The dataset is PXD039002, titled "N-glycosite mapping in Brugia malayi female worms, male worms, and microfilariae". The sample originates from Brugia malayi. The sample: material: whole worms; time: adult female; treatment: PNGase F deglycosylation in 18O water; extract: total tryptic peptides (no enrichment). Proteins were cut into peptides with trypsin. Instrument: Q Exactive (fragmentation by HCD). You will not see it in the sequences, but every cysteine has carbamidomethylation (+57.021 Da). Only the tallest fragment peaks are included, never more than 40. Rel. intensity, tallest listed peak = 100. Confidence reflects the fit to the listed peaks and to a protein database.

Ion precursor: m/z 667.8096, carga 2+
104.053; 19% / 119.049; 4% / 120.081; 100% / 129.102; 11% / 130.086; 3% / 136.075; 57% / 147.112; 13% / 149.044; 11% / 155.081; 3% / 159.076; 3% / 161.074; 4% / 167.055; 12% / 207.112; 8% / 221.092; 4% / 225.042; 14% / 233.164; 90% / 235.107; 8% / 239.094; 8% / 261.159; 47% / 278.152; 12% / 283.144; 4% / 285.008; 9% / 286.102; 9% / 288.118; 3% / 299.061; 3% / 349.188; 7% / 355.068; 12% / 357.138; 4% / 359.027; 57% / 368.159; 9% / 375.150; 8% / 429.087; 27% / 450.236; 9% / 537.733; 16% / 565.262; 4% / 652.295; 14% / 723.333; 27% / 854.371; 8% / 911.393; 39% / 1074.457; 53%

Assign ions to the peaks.
y1 +K 147.112, y2 +M 278.152, y3 +A 349.188, y4 +T 450.236, y5 +D 565.262, y6 +S 652.295, y7 +A 723.333, y8 +M 854.371, y9 +G 911.393, y10 +Y 1074.457, y10 2+ 537.733, b2 +LF 261.159, y1-H2O 129.102, y1-NH3 130.086, a2 233.164, int(AS) 159.076, int(YG) 221.092, int(DTA) 288.118, int(FYG) 368.159, int(ASDT) 375.150, M immonium 104.053, F immonium 120.081, Y immonium 136.075

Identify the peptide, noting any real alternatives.
LFYGMASDTAMK [99%]